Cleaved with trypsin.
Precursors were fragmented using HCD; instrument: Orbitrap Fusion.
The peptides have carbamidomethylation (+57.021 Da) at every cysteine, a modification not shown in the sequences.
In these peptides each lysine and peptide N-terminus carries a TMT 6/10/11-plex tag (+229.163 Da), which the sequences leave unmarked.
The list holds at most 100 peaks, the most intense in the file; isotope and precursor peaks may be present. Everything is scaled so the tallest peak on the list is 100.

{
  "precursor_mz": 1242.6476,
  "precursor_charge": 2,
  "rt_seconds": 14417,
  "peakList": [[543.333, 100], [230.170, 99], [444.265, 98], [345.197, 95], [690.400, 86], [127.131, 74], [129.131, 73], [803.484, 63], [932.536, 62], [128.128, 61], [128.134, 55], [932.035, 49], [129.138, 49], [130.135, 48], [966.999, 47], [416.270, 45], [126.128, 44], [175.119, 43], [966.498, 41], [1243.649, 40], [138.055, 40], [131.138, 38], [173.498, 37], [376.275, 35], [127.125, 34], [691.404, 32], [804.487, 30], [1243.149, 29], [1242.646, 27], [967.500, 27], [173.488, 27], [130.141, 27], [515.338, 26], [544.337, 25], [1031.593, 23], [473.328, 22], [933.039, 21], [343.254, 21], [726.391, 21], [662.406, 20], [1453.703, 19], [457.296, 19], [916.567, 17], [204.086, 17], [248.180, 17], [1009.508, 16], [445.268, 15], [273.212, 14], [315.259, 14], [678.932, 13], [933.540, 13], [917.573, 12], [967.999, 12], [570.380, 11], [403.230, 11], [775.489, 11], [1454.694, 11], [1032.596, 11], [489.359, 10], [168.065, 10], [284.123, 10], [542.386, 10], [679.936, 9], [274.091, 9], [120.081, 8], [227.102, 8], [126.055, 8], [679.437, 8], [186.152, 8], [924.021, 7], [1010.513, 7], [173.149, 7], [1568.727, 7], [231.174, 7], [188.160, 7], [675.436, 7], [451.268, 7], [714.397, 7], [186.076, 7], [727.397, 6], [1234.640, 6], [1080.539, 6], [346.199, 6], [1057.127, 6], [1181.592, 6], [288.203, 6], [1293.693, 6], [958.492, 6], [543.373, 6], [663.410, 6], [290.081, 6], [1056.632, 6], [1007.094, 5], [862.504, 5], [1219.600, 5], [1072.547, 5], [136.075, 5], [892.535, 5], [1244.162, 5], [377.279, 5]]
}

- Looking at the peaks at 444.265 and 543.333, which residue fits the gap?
  Subtraction gives 99.068, which matches the residue mass of valine (V) (99.068).

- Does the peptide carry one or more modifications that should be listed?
  No.

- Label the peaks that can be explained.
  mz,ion
175.119,y1 +R
288.203,y2 +I
451.268,y3 +Y
726.391,y5 +FQ
1009.508,y8 +GPE
1080.539,y9 +A
1181.592,y10 +T
1453.703,y13 +GSQ
1568.727,y14 +D
345.197,b1 +D
444.265,b2 +V
543.333,b3 +V
690.400,b4 +F
803.484,b5 +L
916.567,b6 +I
1031.593,b7 +D
416.270,a2
515.338,a3
662.406,a4
775.489,a5
1242.646,prec^2
227.102,int(PE)
284.123,int(GPE)
120.081,Imm-F
136.075,Imm-Y
230.170,cleaved tag
126.128,reporter ion
127.125,reporter ion
127.131,reporter ion
128.128,reporter ion
128.134,reporter ion
129.131,reporter ion
129.138,reporter ion
130.135,reporter ion
130.141,reporter ion
131.138,reporter ion
231.174,cleaved tag+i
346.199,b1+i
445.268,b2+i
544.337,b3+i
663.410,a4+i
691.404,b4+i
727.397,y5+i
804.487,b5+i
917.573,b6+i
1010.513,y8+i
1032.596,b7+i
1243.149,prec^2+i
1243.649,prec^2+2i
1454.694,y13+i

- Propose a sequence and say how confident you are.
  #1 DVVFLIDGSQTAGPEFQYIR | 99%

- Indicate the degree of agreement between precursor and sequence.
  m/z calculated: 1242.6522. Resulting error: -3.7 ppm.

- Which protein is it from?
  Collagen alpha-3(VI) chain (COL6A3, A0A8D0XST9), residues 1232 to 1251 (not unique: other genes encoding it, 97).

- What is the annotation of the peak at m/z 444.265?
  m/z 444.265 is assigned as b2, that is, the first 2 residues (DV), charge 1+.